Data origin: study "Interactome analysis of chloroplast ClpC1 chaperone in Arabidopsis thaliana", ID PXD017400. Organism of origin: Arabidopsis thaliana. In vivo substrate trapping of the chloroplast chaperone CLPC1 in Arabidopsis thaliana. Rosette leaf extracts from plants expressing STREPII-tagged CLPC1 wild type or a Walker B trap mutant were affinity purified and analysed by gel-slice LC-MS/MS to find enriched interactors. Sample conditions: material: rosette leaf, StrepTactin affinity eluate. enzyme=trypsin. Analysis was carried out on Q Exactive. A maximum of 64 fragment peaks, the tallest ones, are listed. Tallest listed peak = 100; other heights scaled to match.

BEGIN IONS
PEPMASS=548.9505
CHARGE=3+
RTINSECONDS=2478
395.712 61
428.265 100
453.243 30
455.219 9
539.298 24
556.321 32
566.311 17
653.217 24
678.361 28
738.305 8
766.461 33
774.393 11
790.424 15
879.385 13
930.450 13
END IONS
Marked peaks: 428.265 (y4) | 556.321 (y5) | 766.461 (y7) | 566.311 (y10(2+)) | 453.243 (y12(3+)) | 653.217 (b5) | 879.385 (b7) | 539.298 (y5-NH3)
Interpretation: TWPEDILPLQPVGR and an aluminium ion in place of three protons (+23.958 Da), position not fixed by the fragments (0.40)
Neutral mass: 1643.830 Da